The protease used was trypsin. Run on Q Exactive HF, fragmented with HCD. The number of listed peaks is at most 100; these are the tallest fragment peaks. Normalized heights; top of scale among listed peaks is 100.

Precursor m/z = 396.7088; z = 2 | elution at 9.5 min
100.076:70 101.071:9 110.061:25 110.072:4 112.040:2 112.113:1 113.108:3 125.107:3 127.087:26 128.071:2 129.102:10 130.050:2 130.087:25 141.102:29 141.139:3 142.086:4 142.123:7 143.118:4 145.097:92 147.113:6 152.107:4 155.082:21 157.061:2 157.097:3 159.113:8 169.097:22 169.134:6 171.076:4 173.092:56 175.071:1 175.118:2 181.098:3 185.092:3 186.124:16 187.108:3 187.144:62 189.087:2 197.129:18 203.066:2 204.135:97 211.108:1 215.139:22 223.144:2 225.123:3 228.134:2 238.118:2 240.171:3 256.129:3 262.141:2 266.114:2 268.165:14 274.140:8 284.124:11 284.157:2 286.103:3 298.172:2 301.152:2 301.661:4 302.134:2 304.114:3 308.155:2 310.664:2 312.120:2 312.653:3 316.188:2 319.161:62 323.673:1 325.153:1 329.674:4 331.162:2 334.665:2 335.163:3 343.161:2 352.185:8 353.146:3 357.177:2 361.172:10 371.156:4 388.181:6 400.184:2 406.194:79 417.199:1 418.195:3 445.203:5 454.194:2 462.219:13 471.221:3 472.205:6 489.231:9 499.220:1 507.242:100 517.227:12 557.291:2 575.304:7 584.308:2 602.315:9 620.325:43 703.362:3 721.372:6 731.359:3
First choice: ATLTSDK(+57.02)
Reliability: tentative
Lower-ranked matches: ATLTSD(+57.02)K, speculative
Precursor neutral mass: 791.403 Da
Annotated peaks under the best match: 204.135 y1; 319.161 y2; 406.194 y3; 507.242 y4; 620.325 y5; 310.664 y5²⁺; 721.372 y6; 173.092 b2; 186.124 y1-H2O; 187.108 y1-NH3; 301.152 y2-H2O; 302.134 y2-NH3; 388.181 y3-H2O; 489.231 y4-H2O; 602.315 y5-H2O; 301.661 y5-H2O²⁺; 703.362 y6-H2O; 352.185 y6-H2O²⁺; 155.082 b2-H2O; 268.165 b3-H2O; 145.097 a2; 171.076 int(TS-H2O); 175.071 int(SD-CO); 187.144 int(TL-CO); 189.087 int(TS); 197.129 int(TL-H2O); 203.066 int(SD); 215.139 int(TL); 286.103 int(TSD-H2O); 304.114 int(TSD); 316.188 int(TLT); 417.199 int(LTSD)